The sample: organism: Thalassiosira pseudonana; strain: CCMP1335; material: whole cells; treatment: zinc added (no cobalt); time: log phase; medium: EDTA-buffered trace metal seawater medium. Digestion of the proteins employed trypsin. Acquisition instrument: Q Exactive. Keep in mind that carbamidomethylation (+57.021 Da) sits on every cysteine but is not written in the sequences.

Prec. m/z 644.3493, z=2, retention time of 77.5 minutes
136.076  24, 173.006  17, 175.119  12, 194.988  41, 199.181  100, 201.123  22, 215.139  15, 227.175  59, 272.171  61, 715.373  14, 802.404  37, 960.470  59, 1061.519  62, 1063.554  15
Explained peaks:
175.119	y1 +R
272.171	y2 +P
715.373	y6
802.404	y7 +S
960.470	y9 +SA
1061.519	y10 +T
227.175	b2 +IL
199.181	a2
215.139	internal LT
Peptide: ILTSASSNELPR
Assignment confidence: secure, 99%
PTMs: none
Chemical formula: C54H94N16O20
Precursor mass error: +0.8 ppm
Bond coverage: 6 of 11
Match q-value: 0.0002
Protein: RL5, ribosomal protein 5, 60S large ribosomal subunit (RL5, B5YLN7)
Protein positions: 74-85
Measured neutral mass: 1286.684 Da
Residues whose order the peaks leave open: S4-A5, S7-L10